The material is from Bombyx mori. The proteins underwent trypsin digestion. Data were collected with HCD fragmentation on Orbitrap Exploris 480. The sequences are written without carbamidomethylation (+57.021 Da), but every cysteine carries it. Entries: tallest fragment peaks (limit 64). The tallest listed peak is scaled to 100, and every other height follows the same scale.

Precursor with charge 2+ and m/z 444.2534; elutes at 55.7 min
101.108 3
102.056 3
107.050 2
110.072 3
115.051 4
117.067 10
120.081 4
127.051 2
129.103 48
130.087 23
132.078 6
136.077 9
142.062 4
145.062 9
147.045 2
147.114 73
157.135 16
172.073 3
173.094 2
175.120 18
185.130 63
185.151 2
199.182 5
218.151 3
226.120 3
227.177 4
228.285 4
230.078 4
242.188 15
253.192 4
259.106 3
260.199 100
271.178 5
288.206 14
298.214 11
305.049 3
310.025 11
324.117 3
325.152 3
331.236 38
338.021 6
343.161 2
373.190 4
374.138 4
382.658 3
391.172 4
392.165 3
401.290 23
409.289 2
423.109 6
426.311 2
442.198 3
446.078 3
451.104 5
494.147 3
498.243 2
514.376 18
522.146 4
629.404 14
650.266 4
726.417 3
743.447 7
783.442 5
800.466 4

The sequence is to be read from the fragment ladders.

The precursor sits at m/z 444.2534 with charge 2+, so the neutral mass is 886.492 Da.

The y ladder begins at 19.018 (water plus a proton) and is read from the C-terminus:
y1 175.120: +156.102 = R
y2 288.206: +113.086 = L/I
y3 401.290: +113.084 = L/I
y4 514.376: +113.086 = L/I
y5 629.404: +115.028 = D
y6 743.447: +114.043 = N
y7 800.466: +57.019 = G
Last y ion to whole peptide (MH+): 87.03 = S

b series, read from the N-terminus, starting from a proton (1.007):
b2 145.062: +144.055 = maybe G + S; order not shown
b3 259.106: +114.044 = N
b4 374.138: +115.032 = D

The peptide that matches is SGNDLILR, with a calculated mass of 886.487 Da. The ladders do not distinguish L from I.

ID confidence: 0.99
Matched peaks: 117.067 a2, 127.051 b2-H2O, 145.062 b2, 175.120 y1, 259.106 b3, 271.178 y2-NH3, 288.206 y2, 374.138 b4, 401.290 y3, 514.376 y4, 629.404 y5, 726.417 y6-NH3, 743.447 y6, 783.442 y7-NH3, 800.466 y7